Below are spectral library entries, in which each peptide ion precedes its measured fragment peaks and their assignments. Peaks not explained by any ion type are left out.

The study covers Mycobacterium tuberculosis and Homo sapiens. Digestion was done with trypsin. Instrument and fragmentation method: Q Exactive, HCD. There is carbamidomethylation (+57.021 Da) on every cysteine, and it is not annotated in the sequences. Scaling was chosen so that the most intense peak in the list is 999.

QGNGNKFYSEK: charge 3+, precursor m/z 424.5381
120.081 999 immonium F
129.102 915 y1-H2O
130.086 738 y1-NH3
136.075 839 immonium Y
147.112 414 y1
169.060 145 b2-NH3
446.201 244 b8-H2O 2+
477.735 149 y8-H2O 2+
486.742 162 y8 2+
534.759 288 y9-H2O 2+
535.245 501 y9-NH3 2+
543.764 314 y9 2+
599.280 214 b6
Est. probability: 85%

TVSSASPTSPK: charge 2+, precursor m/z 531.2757
129.102 56 y1-H2O
173.128 999 a2
187.108 31 internal VS
201.122 160 b2
244.165 61 y2
331.197 46 y3
529.297 117 y5
616.328 61 y6
687.357 44 y7
774.392 66 y8
861.425 562 y9
Est. probability: 99%